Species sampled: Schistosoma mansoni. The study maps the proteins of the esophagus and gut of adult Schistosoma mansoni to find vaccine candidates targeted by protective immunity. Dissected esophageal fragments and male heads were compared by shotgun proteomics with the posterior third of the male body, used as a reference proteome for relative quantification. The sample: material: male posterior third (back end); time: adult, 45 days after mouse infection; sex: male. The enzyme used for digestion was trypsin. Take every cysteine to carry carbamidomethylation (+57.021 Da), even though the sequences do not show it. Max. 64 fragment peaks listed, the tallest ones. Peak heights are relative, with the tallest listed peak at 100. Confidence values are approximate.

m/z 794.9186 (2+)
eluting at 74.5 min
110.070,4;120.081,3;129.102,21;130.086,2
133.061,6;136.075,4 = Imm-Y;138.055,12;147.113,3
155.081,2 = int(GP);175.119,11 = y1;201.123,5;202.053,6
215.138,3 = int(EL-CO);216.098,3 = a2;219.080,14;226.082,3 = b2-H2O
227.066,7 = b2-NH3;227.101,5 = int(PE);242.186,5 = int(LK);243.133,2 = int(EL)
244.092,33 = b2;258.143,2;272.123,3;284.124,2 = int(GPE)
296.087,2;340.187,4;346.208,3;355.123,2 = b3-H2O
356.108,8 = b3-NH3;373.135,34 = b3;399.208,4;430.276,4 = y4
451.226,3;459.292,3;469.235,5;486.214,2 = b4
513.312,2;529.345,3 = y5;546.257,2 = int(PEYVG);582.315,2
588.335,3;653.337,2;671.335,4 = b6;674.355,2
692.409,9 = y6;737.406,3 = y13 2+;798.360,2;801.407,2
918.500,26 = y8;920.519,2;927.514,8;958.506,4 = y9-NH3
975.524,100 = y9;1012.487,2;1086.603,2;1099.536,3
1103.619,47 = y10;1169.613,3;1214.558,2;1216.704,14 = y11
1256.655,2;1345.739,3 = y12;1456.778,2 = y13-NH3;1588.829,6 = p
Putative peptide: DQELKGPEYVGVVR
Certainty: confident, 99%
Mods: none | Formula: C70H113N19O23 | Share of listed intensity explained: 71% | Bonds covered: 10 of 13 | Observed mass: 1587.823 Da | Stretches of unproven order: P7-E8, G11-V13